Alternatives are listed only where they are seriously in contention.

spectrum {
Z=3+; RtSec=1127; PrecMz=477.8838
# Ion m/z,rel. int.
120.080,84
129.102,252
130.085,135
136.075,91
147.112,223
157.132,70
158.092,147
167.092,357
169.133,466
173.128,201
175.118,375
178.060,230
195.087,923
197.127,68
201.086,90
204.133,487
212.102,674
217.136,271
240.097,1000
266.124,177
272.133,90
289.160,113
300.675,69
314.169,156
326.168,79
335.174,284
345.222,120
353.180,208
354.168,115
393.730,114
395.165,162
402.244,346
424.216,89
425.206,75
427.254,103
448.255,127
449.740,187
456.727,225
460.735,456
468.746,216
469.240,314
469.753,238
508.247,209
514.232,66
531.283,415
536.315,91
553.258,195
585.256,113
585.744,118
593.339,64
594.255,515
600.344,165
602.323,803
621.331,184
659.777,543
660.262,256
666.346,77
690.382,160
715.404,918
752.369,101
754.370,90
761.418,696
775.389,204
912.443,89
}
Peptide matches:
* LMC[Carbamidomethyl]DHDESVVAR [0.99]
Elemental formula: C57H94N18O21S2; Error: +0.9 ppm; Intensity explained: 16%; Bonds covered: 6 of 11; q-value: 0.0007; Source protein: Beta-catenin-like protein hmp-2 (hmp-2, O44326); Position in protein: 86-97; Species: Caenorhabditis elegans; Observed mass: 1430.630 Da
What each peak is:
ion	m/z
y1-NH3	158.092
y1	175.118
a2	217.136
y3	345.222
y8^2+	456.727
y10-NH3^2+	585.744
y10^2+	594.255
y11^2+	659.777
y7	775.389
y8	912.443

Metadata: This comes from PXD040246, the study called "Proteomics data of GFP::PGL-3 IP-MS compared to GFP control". The specimen is from Caenorhabditis elegans. Proteolysis was carried out with trypsin. Acquired on Orbitrap Exploris 480 with HCD.